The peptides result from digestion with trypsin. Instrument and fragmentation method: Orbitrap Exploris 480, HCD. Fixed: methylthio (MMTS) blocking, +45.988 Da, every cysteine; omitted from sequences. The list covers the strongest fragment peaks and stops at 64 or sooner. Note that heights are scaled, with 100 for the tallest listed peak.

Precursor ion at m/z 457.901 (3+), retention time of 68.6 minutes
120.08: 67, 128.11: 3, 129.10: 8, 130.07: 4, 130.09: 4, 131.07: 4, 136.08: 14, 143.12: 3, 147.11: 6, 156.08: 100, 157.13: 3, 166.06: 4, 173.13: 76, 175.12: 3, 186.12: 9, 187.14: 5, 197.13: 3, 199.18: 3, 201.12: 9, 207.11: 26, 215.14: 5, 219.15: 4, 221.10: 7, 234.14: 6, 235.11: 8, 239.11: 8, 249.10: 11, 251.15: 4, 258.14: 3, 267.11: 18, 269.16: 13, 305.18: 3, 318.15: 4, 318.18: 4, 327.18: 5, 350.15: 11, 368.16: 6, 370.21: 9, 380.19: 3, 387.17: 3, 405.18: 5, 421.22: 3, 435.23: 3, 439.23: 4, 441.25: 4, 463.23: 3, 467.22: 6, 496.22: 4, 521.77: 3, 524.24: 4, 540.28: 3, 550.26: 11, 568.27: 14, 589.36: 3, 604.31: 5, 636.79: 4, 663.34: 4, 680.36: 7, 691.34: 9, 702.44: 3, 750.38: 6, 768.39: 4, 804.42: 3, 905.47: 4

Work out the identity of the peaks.
Imm-F = 120.08, y1 = 156.08, a2 = 173.13, int TL-CO = 187.14, int TL-H2O = 197.13, b2 = 201.12, int SF-CO = 207.11, int TL = 215.14, int HT-H2O = 221.10, int SF = 235.11, int HT = 239.11, int EH-H2O = 249.10, y2-H2O = 251.15, int EH = 267.11, y2 = 269.16, int EHT-H2O = 350.15, int EHT = 368.16, y3 = 370.21, int LEH = 380.19, y4-H2O = 439.23, b4 = 467.22, y9^2+ = 521.77, a5 = 540.28, b5-H2O = 550.26, b5 = 568.27, y5 = 604.31, b6-H2O = 663.34, y6 = 691.34, b7-H2O = 750.38, b7 = 768.39, y7 = 804.42, y8 = 905.47

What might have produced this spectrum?
- SLEHTLSFSTIH | very strong, 99%

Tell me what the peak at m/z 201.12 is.
m/z 201.12 is identified as b2, representing the first 2 residues (SL), charge 1+.

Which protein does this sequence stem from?
Uncharacterized protein (AXG93_1054s1230, A0A176WMH4), residues 182 to 193; it is shared, with other genes numbering 1.

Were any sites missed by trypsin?
Count: 0.